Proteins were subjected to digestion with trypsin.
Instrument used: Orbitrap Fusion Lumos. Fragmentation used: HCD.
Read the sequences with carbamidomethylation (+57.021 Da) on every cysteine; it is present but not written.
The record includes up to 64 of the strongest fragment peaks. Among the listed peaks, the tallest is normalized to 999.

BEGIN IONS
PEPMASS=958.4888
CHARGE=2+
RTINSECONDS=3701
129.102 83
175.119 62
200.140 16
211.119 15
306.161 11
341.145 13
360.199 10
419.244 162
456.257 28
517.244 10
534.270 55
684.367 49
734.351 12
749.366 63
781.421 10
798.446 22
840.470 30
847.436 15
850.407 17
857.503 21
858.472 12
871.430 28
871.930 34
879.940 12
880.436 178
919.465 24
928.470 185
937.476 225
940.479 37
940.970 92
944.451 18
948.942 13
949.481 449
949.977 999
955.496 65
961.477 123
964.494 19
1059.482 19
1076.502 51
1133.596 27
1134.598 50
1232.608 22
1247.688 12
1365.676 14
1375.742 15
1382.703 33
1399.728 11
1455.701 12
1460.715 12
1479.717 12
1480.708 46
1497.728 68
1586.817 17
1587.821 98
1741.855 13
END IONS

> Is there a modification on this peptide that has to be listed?
Nope.

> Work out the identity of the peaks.
175.12 is y1; 306.16 is y2; 419.24 is y3; 534.27 is y4; 734.35 is y6; 847.44 is y7; 961.48 is y8; 1076.50 is y9; 1232.61 is y10; 1460.72 is y12; 456.26 is b4; 684.37 is b6; 840.47 is b7; 955.50 is b8; 1382.70 is b12; 1497.73 is b13; 749.37 is b13^2+; 1741.86 is b15; 871.43 is b15^2+; 517.24 is y4-17; 944.45 is y8-17; 1059.48 is y9-17; 211.12 is b2-17; 1365.68 is b12-17; 1479.72 is b13-18; 1480.71 is b13-17; 949.48 is parent-18^2+; 949.98 is parent-17^2+; 871.93 is b15^2+ isotope

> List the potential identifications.
ARVEVERDNLAEDIMR
Probability: 99%

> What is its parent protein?
Vimentin (Vim, P20152), residues 169 to 184.

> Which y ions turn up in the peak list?
y1, y2, y3, y4, y6, y7, y8, y9, y10 and y12.